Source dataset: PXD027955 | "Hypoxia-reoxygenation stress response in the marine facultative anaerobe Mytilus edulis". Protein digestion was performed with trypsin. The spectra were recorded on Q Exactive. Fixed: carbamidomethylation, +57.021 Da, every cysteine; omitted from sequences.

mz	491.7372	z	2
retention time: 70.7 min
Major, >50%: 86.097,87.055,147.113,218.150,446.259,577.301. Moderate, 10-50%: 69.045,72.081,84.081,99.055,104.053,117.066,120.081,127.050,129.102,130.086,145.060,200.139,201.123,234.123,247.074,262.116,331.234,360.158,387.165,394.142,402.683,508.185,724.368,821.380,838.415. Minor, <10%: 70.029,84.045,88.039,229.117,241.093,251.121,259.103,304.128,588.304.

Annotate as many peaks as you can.
147.113: y1+ +K
218.150: y2+ +A
331.234: y3+ +I
446.259: y4+ +D
577.301: y5+ +M
724.368: y6+ +F
838.415: y7+ +N
145.060: b2+ +GS
259.103: b3+ +N
129.102: y1-H2O+
130.086: y1-NH3+
200.139: y2-H2O+
201.123: y2-NH3+
821.380: y7-NH3+
127.050: b2-H2O+
241.093: b3-H2O+
117.066: a2+
229.117: internal-DI
234.123: internal-NF-CO
247.074: internal-MD
262.116: internal-NF
360.158: internal-MDI
394.142: internal-FMD
508.185: internal-NFMD
84.081: imm. K-NH3
86.097: imm. L/I
87.055: imm. N
88.039: imm. D
104.053: imm. M
120.081: imm. F

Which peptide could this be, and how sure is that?
GSNFMDIAK, high, 99%

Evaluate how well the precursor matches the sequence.
From the calculated m/z, 491.7368, an error of +0.9 ppm follows.

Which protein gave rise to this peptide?
SLC25A3 (MEDL_67420, A0A8S3VLU2), residues 340 to 348; number of other genes with the same peptide: 1.